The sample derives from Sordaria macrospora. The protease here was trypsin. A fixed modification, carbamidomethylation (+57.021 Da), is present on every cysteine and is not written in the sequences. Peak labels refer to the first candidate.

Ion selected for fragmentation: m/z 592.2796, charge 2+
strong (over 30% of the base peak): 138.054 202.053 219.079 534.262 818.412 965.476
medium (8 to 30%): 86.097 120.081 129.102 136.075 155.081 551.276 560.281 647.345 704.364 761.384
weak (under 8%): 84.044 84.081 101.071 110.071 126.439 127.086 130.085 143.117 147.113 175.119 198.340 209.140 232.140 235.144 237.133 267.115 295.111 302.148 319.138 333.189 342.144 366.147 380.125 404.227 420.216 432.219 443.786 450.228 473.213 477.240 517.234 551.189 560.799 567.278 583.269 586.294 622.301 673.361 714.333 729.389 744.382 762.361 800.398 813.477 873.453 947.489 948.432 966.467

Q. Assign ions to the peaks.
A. 175.119: y(1) +R, 232.140: y(2) +G, 333.189: y(3) +T, 420.216: y(4) +S, 477.240: y(5) +G, 534.262: y(6) +G, 647.345: y(7) +I, 704.364: y(8) +G, 761.384: y(9) +G, 818.412: y(10) +G, 965.476: y(11) +F, 219.079: b(2) +AM(ox), 366.147: b(3) +F, 517.234: y(6)-NH3, 800.398: y(10)-H2O, 155.081: b(2)-CH4SO, 302.148: b(3)-CH4SO, 473.213: b(6)-CH4SO, 586.294: b(7)-CH4SO, 560.281: p-CH4SO(2+), 583.269: p-H2O(2+), 267.115: internal M(ox)F-CO, 295.111: internal M(ox)F, 319.138: internal FGGG, 86.097: imm. L/I, 120.081: imm. F

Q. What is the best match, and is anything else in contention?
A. AM(ox)FGGGIGGSTGR - 0.99

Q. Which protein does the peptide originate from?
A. Myotubularin phosphatase domain-containing protein (SMACR_01920, A0A8S8ZGL7), residues 785 to 797.

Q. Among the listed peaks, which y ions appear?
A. y1, y2, y3, y4, y5, y6, y7, y8, y9, y10 and y11.

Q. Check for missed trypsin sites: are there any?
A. No.